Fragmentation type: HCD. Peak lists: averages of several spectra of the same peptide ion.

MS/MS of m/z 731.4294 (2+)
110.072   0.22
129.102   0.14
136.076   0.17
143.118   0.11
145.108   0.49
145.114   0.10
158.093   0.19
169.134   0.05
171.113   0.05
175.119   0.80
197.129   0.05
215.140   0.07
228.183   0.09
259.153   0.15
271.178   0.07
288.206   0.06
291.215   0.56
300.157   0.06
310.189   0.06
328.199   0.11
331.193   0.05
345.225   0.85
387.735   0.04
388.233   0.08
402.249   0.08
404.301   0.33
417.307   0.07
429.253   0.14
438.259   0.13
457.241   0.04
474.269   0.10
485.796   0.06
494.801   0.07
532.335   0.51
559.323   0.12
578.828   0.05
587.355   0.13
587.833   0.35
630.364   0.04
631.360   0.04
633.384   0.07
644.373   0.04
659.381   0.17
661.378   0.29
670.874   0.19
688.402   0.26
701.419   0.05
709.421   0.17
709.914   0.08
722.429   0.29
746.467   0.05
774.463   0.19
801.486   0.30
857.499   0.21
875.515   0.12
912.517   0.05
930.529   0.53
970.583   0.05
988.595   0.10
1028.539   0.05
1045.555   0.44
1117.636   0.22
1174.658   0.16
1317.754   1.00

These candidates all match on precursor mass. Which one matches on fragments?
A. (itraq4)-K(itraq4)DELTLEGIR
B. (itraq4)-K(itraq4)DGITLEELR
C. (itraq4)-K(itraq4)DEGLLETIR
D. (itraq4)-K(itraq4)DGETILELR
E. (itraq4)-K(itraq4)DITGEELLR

Option A: (itraq4)-K(itraq4)DELTLEGIR. The b and y ions that match come to 22 for A, 11 for B, 12 for C, 9 for D and 12 for E.

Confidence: almost certain
Peaks accounted for:
mz,ion
143.118,internal-GI-28
145.108,intact tag
158.093,y1-17
171.113,internal-GI
175.119,y1
197.129,internal-LT-18
215.140,internal-LT
271.178,y2-17
288.206,y2
300.157,internal-LEG
328.199,y3-17
345.225,y3
417.307,b1
429.253,b5-18^2
438.259,b5^2
457.241,y4-17
474.269,y4
485.796,b6-18^2
494.801,b6^2
532.335,b2
559.323,b7^2
578.828,b8-18^2
587.355,y5
587.833,b8^2
633.384,a3
644.373,b9^2
661.378,b3
688.402,y6
722.429,precursor-18^2
746.467,a4
774.463,b4
801.486,y7
857.499,b5-18
875.515,b5
912.517,y8-18
930.529,y8
970.583,b6-18
988.595,b6
1028.539,y9-17
1045.555,y9
1117.636,b7
1174.658,b8